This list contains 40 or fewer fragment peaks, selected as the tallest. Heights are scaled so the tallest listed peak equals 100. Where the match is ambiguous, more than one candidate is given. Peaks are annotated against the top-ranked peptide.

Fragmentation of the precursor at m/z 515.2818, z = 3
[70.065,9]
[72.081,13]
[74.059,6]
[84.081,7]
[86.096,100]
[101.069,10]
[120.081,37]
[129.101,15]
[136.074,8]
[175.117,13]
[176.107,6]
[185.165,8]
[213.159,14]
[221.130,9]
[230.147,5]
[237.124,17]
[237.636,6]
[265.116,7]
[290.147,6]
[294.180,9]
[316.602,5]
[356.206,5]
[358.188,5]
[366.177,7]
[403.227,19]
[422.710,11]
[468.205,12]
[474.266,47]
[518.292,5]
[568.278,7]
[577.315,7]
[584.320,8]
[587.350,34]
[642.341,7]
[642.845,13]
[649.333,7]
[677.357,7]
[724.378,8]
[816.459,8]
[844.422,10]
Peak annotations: 175.117 [y1], 290.147 [y2], 403.227 [y3], 587.350 [y5], 294.180 [y5 2+], 584.320 [y11 2+], 474.266 [b4], 237.636 [b4 2+], 844.422 [b8], 422.710 [b8 2+], 221.130 [a2], 230.147 [int. TK], 468.205 [int. PPTGD], 70.065 [immonium P], 74.059 [immonium T], 84.081 [immonium K-NH3], 86.096 [immonium L/I], 120.081 [immonium F]
Proposed peptides:
* FTKPPTGDILAIDR | high, 99%
Explained intensity: 65%
Bonds covered: 7 of 13
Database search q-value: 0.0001
Protein match: Fructose-1,6-bisphosphate aldolase (fba, A0ABR6V3C3)
Protein's organism: Pseudomonas taiwanensis
Precursor neutral mass: 1542.824 Da
Order not shown by the fragments: F1-K3, P5-D8, L10-A11

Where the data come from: Species of origin: Pseudomonas taiwanensis. Experimental condition: strain: VLB120; material: cells. Protease used: trypsin. The instrument in this experiment was 6550 iFunnel Q-TOF LC/MS.